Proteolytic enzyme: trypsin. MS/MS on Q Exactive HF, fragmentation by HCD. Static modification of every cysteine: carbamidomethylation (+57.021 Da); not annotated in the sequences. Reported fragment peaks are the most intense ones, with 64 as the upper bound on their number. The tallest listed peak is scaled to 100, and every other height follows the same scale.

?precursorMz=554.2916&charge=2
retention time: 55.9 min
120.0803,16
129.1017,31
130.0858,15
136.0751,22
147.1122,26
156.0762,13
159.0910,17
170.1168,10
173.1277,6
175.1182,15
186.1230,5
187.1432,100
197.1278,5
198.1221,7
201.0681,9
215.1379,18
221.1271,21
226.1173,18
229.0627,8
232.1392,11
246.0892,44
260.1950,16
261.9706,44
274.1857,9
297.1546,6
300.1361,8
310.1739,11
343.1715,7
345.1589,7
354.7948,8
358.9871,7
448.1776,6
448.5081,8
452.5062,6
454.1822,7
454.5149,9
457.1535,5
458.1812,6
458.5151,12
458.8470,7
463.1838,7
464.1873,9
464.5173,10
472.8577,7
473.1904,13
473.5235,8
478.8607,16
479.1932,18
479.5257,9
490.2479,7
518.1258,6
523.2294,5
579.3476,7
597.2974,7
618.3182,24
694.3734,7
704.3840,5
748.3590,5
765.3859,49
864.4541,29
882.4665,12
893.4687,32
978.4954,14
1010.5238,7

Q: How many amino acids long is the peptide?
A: 9 residues in total.

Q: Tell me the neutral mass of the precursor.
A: Subtract 1.00728 from the m/z and multiply the result by 2: 1106.569 Da.

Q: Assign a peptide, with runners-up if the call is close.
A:
- PQATITWYK | firm, 99%

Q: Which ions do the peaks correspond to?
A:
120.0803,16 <unknown>
129.1017,31 <y1-H2O>
130.0858,15 <y1-NH3>
136.0751,22 <Y immonium>
147.1122,26 <y1>
156.0762,13 <unknown>
159.0910,17 <W immonium>
170.1168,10 <unknown>
173.1277,6 <unknown>
175.1182,15 <unknown>
186.1230,5 <unknown>
187.1432,100 <unknown>
197.1278,5 <unknown>
198.1221,7 <a2>
201.0681,9 <unknown>
215.1379,18 <unknown>
221.1271,21 <unknown>
226.1173,18 <b2>
229.0627,8 <unknown>
232.1392,11 <unknown>
246.0892,44 <unknown>
260.1950,16 <unknown>
261.9706,44 <unknown>
274.1857,9 <unknown>
297.1546,6 <b3>
300.1361,8 <unknown>
310.1739,11 <y2>
343.1715,7 <unknown>
345.1589,7 <unknown>
354.7948,8 <unknown>
358.9871,7 <unknown>
448.1776,6 <unknown>
448.5081,8 <unknown>
452.5062,6 <unknown>
454.1822,7 <unknown>
454.5149,9 <unknown>
457.1535,5 <unknown>
458.1812,6 <unknown>
458.5151,12 <unknown>
458.8470,7 <unknown>
463.1838,7 <unknown>
464.1873,9 <unknown>
464.5173,10 <unknown>
472.8577,7 <unknown>
473.1904,13 <unknown>
473.5235,8 <unknown>
478.8607,16 <unknown>
479.1932,18 <unknown>
479.5257,9 <unknown>
490.2479,7 <unknown>
518.1258,6 <unknown>
523.2294,5 <unknown>
579.3476,7 <unknown>
597.2974,7 <y4>
618.3182,24 <unknown>
694.3734,7 <unknown>
704.3840,5 <unknown>
748.3590,5 <unknown>
765.3859,49 <unknown>
864.4541,29 <y7-H2O>
882.4665,12 <y7>
893.4687,32 <unknown>
978.4954,14 <unknown>
1010.5238,7 <y8>

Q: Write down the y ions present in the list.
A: y1, y2, y4, y7 and y8.

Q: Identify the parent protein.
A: Basement membrane-specific heparan sulfate proteoglycan core protein (Hspg2, E9PZ16), residues 2655 to 2663.